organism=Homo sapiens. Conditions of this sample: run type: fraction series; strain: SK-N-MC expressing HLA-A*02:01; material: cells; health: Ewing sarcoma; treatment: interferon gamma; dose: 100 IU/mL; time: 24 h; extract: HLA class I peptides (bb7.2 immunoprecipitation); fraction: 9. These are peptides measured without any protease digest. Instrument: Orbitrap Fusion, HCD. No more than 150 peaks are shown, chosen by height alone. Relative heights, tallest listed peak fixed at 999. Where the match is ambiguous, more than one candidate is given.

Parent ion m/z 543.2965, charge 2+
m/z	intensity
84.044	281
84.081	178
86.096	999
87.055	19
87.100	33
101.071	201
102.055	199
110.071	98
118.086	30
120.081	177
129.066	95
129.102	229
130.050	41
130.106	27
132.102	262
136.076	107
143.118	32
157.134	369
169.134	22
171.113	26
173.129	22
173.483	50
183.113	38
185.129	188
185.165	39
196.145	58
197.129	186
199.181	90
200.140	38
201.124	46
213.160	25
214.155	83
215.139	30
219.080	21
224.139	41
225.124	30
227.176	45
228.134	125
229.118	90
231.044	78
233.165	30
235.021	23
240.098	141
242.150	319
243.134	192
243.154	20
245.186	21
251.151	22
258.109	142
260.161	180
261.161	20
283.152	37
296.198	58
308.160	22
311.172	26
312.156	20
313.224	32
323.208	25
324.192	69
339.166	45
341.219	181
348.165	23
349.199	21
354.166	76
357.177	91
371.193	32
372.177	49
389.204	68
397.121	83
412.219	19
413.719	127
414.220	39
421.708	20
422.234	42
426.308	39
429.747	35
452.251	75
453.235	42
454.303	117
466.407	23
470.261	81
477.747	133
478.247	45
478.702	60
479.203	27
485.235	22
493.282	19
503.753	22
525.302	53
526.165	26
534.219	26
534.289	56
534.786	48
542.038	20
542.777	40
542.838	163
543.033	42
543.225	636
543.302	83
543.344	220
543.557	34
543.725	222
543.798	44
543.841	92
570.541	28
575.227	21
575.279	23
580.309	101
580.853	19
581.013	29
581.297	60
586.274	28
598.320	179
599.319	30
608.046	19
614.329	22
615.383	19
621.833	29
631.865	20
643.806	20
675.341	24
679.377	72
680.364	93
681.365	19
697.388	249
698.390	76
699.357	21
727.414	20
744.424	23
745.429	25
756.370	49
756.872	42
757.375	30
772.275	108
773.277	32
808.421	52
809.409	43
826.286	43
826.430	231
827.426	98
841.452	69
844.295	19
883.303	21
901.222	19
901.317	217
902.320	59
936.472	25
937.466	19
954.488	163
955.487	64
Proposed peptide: QLVEQVEQI
How sure: very high, 99%
Modifications: none
Molecular formula: C47H80N12O17
Share of listed intensity explained: 49%
Source protein: Transmembrane emp24 domain-containing protein 9 (TMED9, Q9BVK6)
Organism: Homo sapiens
Stretches of unproven order: Q1-L2
Peak labels:
y1 +I 132.102
y2 +Q 260.161
y3 +E 389.204
b2 +QL 242.150
b3 +V 341.219
b4 +E 470.261
b5 +Q 598.320
b6 +V 697.388
b7 +E 826.430
b8 +Q 954.488
y2-NH3 243.134
y3-H2O 371.193
y3-NH3 372.177
b2-H2O 224.139
b2-NH3 225.124
b3-H2O 323.208
b3-NH3 324.192
b4-H2O 452.251
b4-NH3 453.235
b5-H2O 580.309
b5-NH3 581.297
b6-H2O 679.377
b6-NH3 680.364
b7-H2O 808.421
b7-NH3 809.409
b8-H2O 936.472
a1 101.071
a2 214.155
a3 313.224
parent-H2O++ 534.289
int. LV-CO 185.165
int. QV-CO 200.140
int. VE-CO 201.124
int. LV 213.160
int. QV 228.134
int. VE 229.118
int. EQ-H2O 240.098
int. EQ 258.109
int. VEQ-H2O 339.166
int. VEQ 357.177
int. QVEQ 485.235
immonium E-H2O 84.044
immonium L/I 86.096
immonium E 102.055
immonium L/I iso1 87.100
b2 iso1 243.154
y2 iso1 261.161
parent-H2O++ iso1 534.786
b5 iso1 599.319
b6-NH3 iso1 681.365
b6 iso1 698.390
b7 iso1 827.426
b8 iso1 955.487